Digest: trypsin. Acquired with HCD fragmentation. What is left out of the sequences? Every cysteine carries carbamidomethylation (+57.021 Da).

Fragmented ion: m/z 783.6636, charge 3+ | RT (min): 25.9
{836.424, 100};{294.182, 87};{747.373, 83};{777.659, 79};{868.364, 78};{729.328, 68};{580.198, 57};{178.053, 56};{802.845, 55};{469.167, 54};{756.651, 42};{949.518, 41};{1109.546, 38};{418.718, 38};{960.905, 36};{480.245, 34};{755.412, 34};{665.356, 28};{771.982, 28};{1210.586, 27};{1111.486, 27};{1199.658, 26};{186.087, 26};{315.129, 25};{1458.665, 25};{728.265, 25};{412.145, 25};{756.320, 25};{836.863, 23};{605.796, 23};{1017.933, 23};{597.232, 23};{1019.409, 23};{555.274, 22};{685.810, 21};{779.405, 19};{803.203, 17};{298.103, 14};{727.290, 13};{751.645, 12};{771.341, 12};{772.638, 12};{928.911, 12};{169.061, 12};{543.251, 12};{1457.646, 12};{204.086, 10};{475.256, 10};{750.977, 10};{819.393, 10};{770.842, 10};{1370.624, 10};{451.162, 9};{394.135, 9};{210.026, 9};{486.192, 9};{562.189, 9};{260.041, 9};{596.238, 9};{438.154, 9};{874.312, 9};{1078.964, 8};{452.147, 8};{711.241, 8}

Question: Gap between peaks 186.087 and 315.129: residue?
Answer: The gap is 129.042, which matches glutamate (E), residue mass 129.043.

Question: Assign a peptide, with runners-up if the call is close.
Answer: QGENGQMM[Oxidation]SCTCLGNGKGEFK (confidence 99%)

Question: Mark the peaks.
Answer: 169.06 [b2-NH3] | 186.09 [b2] | 294.18 [y2] | 298.10 [b3-NH3] | 315.13 [b3] | 412.15 [b4-NH3] | 418.72 [y8 2+] | 469.17 [b5-NH3] | 475.26 [y9 2+] | 480.25 [y4] | 486.19 [b5] | 555.27 [y10 2+] | 596.24 [b6-H2O] | 597.23 [b6-NH3] | 605.80 [y11 2+] | 665.36 [y6] | 685.81 [y12 2+] | 727.29 [b7-H2O] | 728.27 [b7-NH3] | 729.33 [y13 2+] | 770.84 [y14-CH4SO 2+] | 771.34 [y14-CH4SO 2+ M+1] | 777.66 [p-H2O 3+] | 779.41 [y7] | 802.85 [y14 2+] | 819.39 [y8-NH3] | 836.42 [y8] | 868.36 [y15 2+] | 874.31 [b8-H2O] | 928.91 [y17-CH4SO 2+] | 949.52 [y9] | 960.91 [y17 2+] | 1017.93 [y18 2+] | 1019.41 [b19-H2O 2+] | 1109.55 [y10] | 1210.59 [y11] | 1370.62 [y12] | 1457.65 [y13]

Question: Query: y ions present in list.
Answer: y2, y4, y6, y7, y8, y9, y10, y11, y12, y13, y14, y15, y17 and y18.